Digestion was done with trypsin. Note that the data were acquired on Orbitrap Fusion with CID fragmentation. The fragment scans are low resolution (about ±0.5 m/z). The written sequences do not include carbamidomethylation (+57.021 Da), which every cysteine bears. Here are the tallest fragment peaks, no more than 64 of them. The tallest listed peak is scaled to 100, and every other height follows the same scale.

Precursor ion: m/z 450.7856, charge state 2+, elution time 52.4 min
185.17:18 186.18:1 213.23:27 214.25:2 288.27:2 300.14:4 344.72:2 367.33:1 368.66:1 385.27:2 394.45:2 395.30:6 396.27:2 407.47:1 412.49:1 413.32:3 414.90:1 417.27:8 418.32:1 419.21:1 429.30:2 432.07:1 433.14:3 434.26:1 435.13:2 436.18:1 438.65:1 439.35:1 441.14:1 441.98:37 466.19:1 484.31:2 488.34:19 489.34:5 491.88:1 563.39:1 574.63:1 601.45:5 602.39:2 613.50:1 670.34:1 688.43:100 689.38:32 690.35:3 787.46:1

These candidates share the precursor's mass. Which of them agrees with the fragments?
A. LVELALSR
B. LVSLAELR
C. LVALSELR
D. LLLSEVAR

Option B: LVSLAELR.

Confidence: 99%
Interpreted peaks:
288.27 y2
417.27 y3
488.34 y4
601.45 y5
688.43 y6
344.72 y6^2
213.23 b2
300.14 b3
413.32 b4
484.31 b5
395.30 b4-18
185.17 a2
441.98 precursor-18^2
396.27 b4-18 isotope
418.32 y3 isotope
489.34 y4 isotope
602.39 y5 isotope
689.38 y6 isotope